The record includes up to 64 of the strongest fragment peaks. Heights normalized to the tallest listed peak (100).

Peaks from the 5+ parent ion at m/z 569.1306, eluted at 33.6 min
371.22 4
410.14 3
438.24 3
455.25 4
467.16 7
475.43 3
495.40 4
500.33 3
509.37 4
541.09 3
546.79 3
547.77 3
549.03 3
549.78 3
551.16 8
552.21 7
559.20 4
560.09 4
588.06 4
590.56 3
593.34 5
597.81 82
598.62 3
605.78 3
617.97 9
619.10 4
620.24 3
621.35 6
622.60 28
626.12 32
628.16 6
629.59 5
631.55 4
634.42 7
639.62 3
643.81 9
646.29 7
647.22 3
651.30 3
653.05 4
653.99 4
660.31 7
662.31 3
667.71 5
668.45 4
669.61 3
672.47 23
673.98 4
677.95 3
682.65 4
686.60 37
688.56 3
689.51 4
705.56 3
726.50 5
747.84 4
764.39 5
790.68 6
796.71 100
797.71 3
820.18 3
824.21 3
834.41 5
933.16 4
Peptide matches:
* VGNALPLAKIPEGTFVHNIELKPGAGAK	secure
Mods: none
Precursor error: +8.9 ppm
Intensity explained: 30%
Protein match: Large ribosomal subunit protein uL2 (rplB, Q4AAE3)
Protein's organism: Mesomycoplasma hyopneumoniae
Observed mass: 2840.617 Da
Cleavage: one end was not made by the enzyme
Annotated peaks: 455.25 [b5], 500.33 [y6], 617.97 [y12²⁺], 622.60 [y18³⁺], 672.47 [b14-H2O²⁺], 796.71 [y23³⁺]

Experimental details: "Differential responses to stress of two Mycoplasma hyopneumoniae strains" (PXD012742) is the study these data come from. The study's record names Mesomycoplasma hyopneumoniae J and Mesomycoplasma hyopneumoniae 7448. Peptides were generated by digestion with trypsin. Which instrument and fragmentation? LTQ Orbitrap Elite and CID. Expect fragment mass errors of up to 0.5 m/z.